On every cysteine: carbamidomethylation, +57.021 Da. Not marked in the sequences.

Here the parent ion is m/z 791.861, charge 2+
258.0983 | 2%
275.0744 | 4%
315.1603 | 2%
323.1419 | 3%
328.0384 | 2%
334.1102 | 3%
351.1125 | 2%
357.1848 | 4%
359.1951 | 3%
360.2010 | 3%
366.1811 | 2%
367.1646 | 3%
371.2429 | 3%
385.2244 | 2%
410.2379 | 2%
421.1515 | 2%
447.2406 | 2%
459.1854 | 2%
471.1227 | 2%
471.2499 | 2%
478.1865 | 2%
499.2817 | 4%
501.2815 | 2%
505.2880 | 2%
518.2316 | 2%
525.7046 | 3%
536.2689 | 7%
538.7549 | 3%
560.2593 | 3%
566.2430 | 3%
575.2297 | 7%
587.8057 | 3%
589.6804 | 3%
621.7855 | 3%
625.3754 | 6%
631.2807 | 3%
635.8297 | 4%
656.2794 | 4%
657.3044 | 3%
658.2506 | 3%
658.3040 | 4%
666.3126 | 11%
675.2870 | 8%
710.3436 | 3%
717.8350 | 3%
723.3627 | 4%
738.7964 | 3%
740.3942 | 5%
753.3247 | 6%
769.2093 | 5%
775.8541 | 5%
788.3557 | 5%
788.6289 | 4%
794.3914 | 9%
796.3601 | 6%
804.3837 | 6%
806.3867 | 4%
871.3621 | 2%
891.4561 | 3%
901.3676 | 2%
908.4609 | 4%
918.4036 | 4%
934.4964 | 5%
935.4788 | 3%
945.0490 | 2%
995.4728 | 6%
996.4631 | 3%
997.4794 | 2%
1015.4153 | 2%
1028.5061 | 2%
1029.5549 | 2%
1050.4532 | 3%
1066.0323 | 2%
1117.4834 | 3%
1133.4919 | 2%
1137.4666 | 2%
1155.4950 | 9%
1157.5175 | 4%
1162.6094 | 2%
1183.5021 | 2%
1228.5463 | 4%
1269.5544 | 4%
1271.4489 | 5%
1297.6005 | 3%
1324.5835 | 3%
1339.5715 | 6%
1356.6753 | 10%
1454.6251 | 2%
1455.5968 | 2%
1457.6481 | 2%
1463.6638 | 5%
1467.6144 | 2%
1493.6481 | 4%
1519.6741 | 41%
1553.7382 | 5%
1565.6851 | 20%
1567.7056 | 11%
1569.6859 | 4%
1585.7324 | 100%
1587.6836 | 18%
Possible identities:
* KNANCSIEESFQR	90%
Chemical formula: C64H103N21O24S
Theoretical neutral mass: 1581.7206 Da
Bond coverage: 7 of 12
Source protein: Hydroxymethylglutaryl-CoA lyase, mitochondrial (Hmgcl, P38060)
Location: 137-149
Organism: Mus musculus
Neutral mass: 1581.707 Da
Residues the ladder does not order: N2-A3, I7-E8, E9-S10, F11-R13
Fragment matches: y5 = 666.31, y9 = 1155.50, b6 = 675.29, y8 = 995.47, y10 = 1269.55, y7 = 908.46, b6-NH3 = 658.25, b10 = 1133.49, y12 = 1454.63

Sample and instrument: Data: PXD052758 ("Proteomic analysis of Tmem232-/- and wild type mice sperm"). In terms of species, the sample is from Mus musculus. Recorded for this sample: material: sperm from caudal epididymis; time: 8 weeks old; multiplexed genotypes: Tmem232 knockout and wild type. Enzyme used for proteolysis: trypsin. The measurements were made on timsTOF Pro. The software merged each recognised isotope cluster into one peak at charge 1.